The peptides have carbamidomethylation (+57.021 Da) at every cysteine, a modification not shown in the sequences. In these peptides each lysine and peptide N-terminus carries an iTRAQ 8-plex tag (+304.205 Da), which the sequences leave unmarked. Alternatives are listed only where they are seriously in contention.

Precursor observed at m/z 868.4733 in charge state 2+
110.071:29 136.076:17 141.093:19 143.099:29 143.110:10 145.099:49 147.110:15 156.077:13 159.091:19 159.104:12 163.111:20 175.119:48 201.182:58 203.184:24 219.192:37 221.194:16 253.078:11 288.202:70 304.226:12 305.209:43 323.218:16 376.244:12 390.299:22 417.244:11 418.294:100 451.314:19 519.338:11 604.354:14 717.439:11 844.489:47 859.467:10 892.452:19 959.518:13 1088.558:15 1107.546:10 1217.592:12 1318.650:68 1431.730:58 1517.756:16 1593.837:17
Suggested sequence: ITEEDQSLVELR
Certainty: very strong, 99%
Mods: only the fixed ones | Calculated mass: 1734.9306 Da | Residues the ladder does not order: Q6-S7, L8-V9
Identified fragments:
110.071 29 unassigned
136.076 17 unassigned
141.093 19 unassigned
143.099 29 unassigned
143.110 10 unassigned
145.099 49 unassigned
147.110 15 unassigned
156.077 13 unassigned
159.091 19 unassigned
159.104 12 unassigned
163.111 20 unassigned
175.119 48 y1
201.182 58 unassigned
203.184 24 unassigned
219.192 37 unassigned
221.194 16 unassigned
253.078 11 unassigned
288.202 70 y2
304.226 12 unassigned
305.209 43 unassigned
323.218 16 unassigned
376.244 12 unassigned
390.299 22 a1
417.244 11 y3
418.294 100 b1
451.314 19 unassigned
519.338 11 b2
604.354 14 unassigned
717.439 11 unassigned
844.489 47 y7
859.467 10 precursor-H2O++
892.452 19 b5
959.518 13 y8
1088.558 15 y9
1107.546 10 b7
1217.592 12 y10
1318.650 68 y11
1431.730 58 b10-NH3
1517.756 16 unassigned
1593.837 17 unassigned

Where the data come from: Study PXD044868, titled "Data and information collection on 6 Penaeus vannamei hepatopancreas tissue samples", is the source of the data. The sample under study is from Penaeus vannamei. The sample: material: hepatopancreas; treatment: white spot syndrome virus infection; time: 12 h post infection. Protein cleavage by trypsin. Measurements were performed with Q Exactive HF as the instrument.